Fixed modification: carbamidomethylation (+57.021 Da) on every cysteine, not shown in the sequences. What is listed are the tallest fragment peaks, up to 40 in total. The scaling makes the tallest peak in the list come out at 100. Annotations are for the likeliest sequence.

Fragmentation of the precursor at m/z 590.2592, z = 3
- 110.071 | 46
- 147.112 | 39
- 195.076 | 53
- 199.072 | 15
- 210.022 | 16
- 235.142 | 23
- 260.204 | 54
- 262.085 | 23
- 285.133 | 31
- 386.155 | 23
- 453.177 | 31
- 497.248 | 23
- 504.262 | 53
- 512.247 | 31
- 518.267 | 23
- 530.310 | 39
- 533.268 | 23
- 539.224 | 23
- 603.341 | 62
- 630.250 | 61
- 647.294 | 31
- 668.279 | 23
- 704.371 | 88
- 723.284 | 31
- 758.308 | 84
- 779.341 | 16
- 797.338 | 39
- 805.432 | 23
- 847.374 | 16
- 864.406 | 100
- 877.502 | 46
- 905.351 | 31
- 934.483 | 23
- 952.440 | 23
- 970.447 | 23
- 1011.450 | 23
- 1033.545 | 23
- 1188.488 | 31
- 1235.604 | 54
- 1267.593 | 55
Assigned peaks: 147.112 -> y1, 504.262 -> y4, 603.341 -> y5, 704.371 -> y6, 864.406 -> y7, 1011.450 -> y8, 285.133 -> b2, 630.250 -> b5, 758.308 -> b6, 905.351 -> b7, 453.177 -> b7++, 847.374 -> y7-NH3, 262.085 -> internal CT, 110.071 -> imm(H)
Proposed peptides:
1. HFTEDQM[+15.9949]CTVEDIK (highly likely, 90%)
Mass error: +6.4 ppm; Cleavages seen: 8 of 13; Protein match: Actin-like protein 7A (ACTL7A, A0A8D0SCJ4); Precursor neutral mass: 1767.756 Da; Order not shown by the fragments: H1-F2, T3-D5, E11-I13

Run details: Derived from Sus scrofa domesticus. Sample details: material: spermatozoa. Digestion was done with trypsin. Instrument of acquisition: TripleTOF 5600.